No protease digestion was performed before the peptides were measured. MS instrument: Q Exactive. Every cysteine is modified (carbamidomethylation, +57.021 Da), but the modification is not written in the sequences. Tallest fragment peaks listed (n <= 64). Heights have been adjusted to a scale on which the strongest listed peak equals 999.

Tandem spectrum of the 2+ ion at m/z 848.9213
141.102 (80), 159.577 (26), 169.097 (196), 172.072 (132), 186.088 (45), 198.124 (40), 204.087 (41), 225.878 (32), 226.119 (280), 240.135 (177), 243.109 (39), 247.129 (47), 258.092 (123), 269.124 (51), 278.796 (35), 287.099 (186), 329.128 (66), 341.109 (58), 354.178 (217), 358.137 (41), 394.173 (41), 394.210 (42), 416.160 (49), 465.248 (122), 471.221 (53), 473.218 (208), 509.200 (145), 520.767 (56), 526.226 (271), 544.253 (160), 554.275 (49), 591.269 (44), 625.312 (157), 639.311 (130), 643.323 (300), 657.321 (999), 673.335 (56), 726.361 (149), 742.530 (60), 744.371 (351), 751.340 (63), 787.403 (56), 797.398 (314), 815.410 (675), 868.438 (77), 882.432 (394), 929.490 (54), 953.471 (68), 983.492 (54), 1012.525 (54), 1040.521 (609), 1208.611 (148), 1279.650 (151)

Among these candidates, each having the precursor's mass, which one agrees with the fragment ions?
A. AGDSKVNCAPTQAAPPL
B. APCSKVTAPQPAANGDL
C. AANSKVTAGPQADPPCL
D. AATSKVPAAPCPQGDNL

B, APCSKVTAPQPAANGDL. Ion types: b and y; matched: 0 for A, 15 for B, 0 for C and 2 for D.

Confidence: high, 99%
Peak annotations: 141.102: a2, 169.097: b2, 172.072: int(NG), 186.088: int(AN), 198.124: int(PQ-CO), 226.119: int(PQ), 240.135: int(PAA), 243.109: int(ANG), 247.129: y2, 258.092: int(PC), 287.099: int(NGD), 329.128: b3, 354.178: int(PAAN), 358.137: int(ANGD), 394.210: int(APQP), 416.160: b4, 465.248: int(PQPAA), 471.221: y5-H2O, 473.218: int(PCSK), 520.767: b10 2+, 526.226: int(PAANGD), 544.253: b5, 625.312: b6-H2O, 639.311: y7-H2O, 643.323: b6, 657.321: y7, 673.335: int(PCSKVT), 726.361: b7-H2O, 744.371: b7, 797.398: b8-H2O, 815.410: b8, 882.432: y9, 953.471: y10, 1012.525: a10, 1040.521: b10, 1208.611: b12, 1279.650: b13